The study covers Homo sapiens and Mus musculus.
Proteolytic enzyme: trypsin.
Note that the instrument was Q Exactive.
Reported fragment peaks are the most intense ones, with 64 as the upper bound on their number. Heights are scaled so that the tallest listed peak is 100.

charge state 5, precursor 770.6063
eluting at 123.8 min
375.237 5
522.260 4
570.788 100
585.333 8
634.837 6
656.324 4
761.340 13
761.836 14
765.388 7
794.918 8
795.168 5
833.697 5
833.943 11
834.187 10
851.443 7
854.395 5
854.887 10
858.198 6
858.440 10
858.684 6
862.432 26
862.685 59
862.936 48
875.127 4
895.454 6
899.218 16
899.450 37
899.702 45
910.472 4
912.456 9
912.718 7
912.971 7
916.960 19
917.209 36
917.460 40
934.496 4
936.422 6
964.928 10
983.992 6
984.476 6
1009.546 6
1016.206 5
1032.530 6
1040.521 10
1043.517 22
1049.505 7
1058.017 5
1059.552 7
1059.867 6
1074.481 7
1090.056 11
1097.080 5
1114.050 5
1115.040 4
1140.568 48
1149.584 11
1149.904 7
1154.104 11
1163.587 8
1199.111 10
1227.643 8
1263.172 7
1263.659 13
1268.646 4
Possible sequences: {"ALAFN(deam)GVMFGDRPLKINHSNNAIVKPPEMTPQAAAK": "less likely", "ALAFNGVMFGDRPLKINHSNN(deam)AIVKPPEMTPQAAAK": "less likely"}
Positional isomers that this scan does not fully resolve.
Observed mass: 3847.995 Da
Peaks accounted for (best match): 522.26 = y10^2, 570.79 = y11^2, 585.33 = y6, 634.84 = y12^2, 1043.52 = y10, 1059.55 = y20^2, 1140.57 = y11, 1149.58 = b21^2, 1268.65 = y12